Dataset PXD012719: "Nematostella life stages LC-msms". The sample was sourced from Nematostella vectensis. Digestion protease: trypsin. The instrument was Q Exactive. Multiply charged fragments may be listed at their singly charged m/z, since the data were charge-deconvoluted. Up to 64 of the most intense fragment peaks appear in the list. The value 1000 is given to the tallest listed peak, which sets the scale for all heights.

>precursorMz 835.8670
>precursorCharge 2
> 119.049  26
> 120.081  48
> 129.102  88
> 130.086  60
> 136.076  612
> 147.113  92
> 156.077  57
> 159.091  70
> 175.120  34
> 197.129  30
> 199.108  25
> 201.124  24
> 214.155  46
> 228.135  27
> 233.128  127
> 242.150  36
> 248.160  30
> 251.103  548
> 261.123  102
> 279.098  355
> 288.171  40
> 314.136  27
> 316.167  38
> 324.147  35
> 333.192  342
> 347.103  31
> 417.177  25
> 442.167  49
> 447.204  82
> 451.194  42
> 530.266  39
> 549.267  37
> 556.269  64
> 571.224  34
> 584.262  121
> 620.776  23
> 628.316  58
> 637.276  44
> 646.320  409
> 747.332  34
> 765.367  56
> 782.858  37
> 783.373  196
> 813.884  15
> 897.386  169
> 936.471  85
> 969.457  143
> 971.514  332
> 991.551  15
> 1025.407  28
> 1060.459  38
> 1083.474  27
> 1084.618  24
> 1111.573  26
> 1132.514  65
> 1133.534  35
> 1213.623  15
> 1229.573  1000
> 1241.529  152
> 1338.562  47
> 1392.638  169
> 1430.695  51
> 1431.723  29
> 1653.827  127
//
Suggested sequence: DYYPYWHPTDWK (prob. 99%)
Mods: none; Molecular formula: C83H99N17O21; Calculated mass: 1669.7201 Da; Bonds covered: 9 of 11; Organism: Nematostella vectensis; Measured neutral mass: 1669.719 Da
Labelled peaks: y9 at 1229.573, immonium Y at 136.076, a2 at 251.103, y5 at 646.320, b2 at 279.098, y2 at 333.192, y6 at 783.373, y10 at 1392.638, y7 at 969.457, int YP-CO at 233.128, int PYWH at 584.262, int YP at 261.123, y1 at 147.113, y1-H2O at 129.102, int PYW at 447.204, immonium W at 159.091, y8 at 1132.514, y1-NH3 at 130.086, y6-H2O at 765.367, int HPTD at 451.194, y2-NH3 at 316.167, y4 at 549.267, int WH at 324.147, b7 at 1025.407, int PTD at 314.136, int PT at 199.108